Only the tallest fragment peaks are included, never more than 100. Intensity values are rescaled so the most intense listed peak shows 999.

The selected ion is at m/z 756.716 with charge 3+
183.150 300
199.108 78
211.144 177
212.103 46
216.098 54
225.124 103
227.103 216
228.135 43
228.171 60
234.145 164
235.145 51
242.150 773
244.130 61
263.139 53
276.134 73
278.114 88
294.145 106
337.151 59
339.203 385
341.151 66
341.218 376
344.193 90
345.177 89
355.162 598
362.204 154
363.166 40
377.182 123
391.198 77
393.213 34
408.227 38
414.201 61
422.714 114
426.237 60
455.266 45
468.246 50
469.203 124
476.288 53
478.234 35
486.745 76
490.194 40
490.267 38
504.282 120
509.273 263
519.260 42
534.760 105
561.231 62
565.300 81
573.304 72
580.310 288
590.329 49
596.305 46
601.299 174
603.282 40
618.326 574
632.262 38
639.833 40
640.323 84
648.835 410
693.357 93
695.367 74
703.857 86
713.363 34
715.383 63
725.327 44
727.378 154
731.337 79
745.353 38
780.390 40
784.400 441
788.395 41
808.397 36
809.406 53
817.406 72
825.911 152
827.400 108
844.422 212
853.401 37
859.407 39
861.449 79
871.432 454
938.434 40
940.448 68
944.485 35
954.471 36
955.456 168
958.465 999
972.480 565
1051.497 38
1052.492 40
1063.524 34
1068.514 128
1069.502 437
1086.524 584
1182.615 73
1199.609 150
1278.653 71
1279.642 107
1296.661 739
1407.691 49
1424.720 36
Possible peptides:
  LQVYNPEQPLQSSGFAFQSK - high, 99%
Mods: none; Formula: C103H154N26O32; Theoretical neutral mass: 2267.1222 Da; Cleavages seen: 17 of 19; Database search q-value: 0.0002; Measured neutral mass: 2267.126 Da; Stretches of unproven order: L1-Q2, S19-K20
Labelled peaks:
* 958.47 = y9
* 242.15 = b2
* 1296.66 = y12
* 355.16 = PEQ internal
* 1086.52 = y10
* 618.33 = b5
* 972.48 = b8
* 871.43 = y8
* 784.40 = y7
* 1069.50 = y10-NH3
* 648.84 = y12++
* 339.20 = QPL internal
* 341.22 = b3
* 183.15 = PL-CO internal
* 580.31 = y5
* 509.27 = y4
* 227.10 = PE internal
* 844.42 = b7
* 211.14 = PL internal
* 601.30 = b5-NH3
* 955.46 = b8-NH3
* 234.15 = y2
* 362.20 = y3
* 727.38 = y6
* 825.91 = y15++
* 1199.61 = y11
* 1068.51 = y10-H2O
* 469.20 = NPEQ internal
* 377.18 = VYN internal
* 504.28 = b4
* 827.40 = b7-NH3
* 1279.64 = y12-NH3
* 534.76 = y10-H2O++
* 225.12 = b2-NH3
* 693.36 = PEQPLQ internal
* 344.19 = y3-H2O
* 345.18 = y3-NH3
* 278.11 = YN internal
* 703.86 = y13-H2O++
* 640.32 = y12-NH3++
* 565.30 = PEQPL internal
* 199.11 = PE-CO internal
* 391.20 = QVY internal
* 1182.62 = b10
* 276.13 = FQ internal
* 817.41 = y15-NH3++
* 1278.65 = y12-H2O
* 940.45 = y9-H2O
* 715.38 = b6
* 426.24 = PLQS internal
* 337.15 = PEQ-H2O internal
* 216.10 = QS internal
* 476.29 = a4
* 263.14 = VY internal
* 235.15 = VY-CO internal
* 468.25 = EQPL internal
* 1407.69 = y13-NH3
* 590.33 = a5
* 212.10 = NP internal
* 228.14 = QV internal
* 363.17 = FQS internal
* 639.83 = y12-H2O++
* 1424.72 = y13
* 954.47 = b8-H2O
* 944.49 = a8

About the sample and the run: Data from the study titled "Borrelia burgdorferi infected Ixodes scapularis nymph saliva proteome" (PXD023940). Experimental condition: organism: Ixodes scapularis; material: saliva. The protease here was trypsin. Instrument of acquisition: Q Exactive.